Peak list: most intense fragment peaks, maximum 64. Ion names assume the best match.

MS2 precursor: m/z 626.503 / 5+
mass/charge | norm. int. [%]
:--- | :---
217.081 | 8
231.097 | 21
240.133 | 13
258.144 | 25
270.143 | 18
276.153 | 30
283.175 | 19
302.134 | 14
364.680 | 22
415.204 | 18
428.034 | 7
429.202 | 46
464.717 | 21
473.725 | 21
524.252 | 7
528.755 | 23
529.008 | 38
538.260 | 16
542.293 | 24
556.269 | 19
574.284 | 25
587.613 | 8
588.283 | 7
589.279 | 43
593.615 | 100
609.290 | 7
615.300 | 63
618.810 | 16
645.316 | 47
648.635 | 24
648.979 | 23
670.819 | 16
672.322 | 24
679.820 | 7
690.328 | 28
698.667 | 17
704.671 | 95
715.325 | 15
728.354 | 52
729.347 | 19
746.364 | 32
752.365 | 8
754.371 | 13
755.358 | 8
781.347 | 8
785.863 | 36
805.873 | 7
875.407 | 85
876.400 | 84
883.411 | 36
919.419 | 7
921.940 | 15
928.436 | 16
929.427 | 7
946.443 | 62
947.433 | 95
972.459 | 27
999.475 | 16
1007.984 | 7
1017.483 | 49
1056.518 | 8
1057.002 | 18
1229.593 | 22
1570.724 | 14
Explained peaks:
ion	m/z
y(2)	276.153
y(5)	589.279
y(6)	690.328
y(8)	876.400
y(9)	947.433
y(10)++	538.260
y(12)	1229.593
y(12)++	615.300
y(13)++	679.820
y(15)	1570.724
y(15)++	785.863
y(15)+++	524.252
y(18)++	921.940
y(19)++	972.459
y(19)+++	648.635
y(20)++	1007.984
y(21)++	1056.518
y(21)+++	704.671
y(22)+++	728.354
b(6)	574.284
b(7)	645.316
b(8)	746.364
b(9)	875.407
b(10)	946.443
b(10)++	473.725
b(11)	1017.483
b(15)++	672.322
y(2)-H2O	258.144
y(13)-H2O++	670.819
b(6)-H2O	556.269
b(8)-NH3	729.347
b(8)-H2O++	364.680
b(9)-H2O++	429.202
b(10)-H2O	928.436
b(10)-NH3	929.427
b(10)-H2O++	464.717
b(11)-H2O	999.475
internal-SE	217.081
internal-TE	231.097
internal-AAP	240.133
internal-PAT	270.143
internal-PGK	283.175
internal-ATE	302.134
internal-PATGSK	542.293
Best match: KGEGTTATEAAPATGSKPDEPGKAGETPSEEK, probability 99%
Molecular formula: C129H210N36O54 | Theoretical neutral mass: 3127.4793 Da | Explained intensity: 78% | Backbone bonds with an ion: 19 of 31 | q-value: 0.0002 | From protein: Neuromodulin (EGK_11312, G7MKD0) | Residues: 118-149 | Taxon: Macaca mulatta | Observed mass: 3127.479 Da | Residues whose order the peaks leave open: K1-T6, S16-K17, P18-D19, P21-G22, G25-E26, P28-E30, E31-K32

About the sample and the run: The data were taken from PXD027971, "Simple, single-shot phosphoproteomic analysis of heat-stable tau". Species listed for the study: Macaca mulatta and Rattus norvegicus. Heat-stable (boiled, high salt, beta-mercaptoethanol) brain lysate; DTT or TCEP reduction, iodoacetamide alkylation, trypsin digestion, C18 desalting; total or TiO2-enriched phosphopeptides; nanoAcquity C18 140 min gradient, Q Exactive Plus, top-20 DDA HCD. Experimental condition: material: dorsolateral prefrontal cortex; time: 15.5 years of age; age group: young; extract: heat-stable fraction, TiO2 phosphopeptide enrichment. The protease here was trypsin.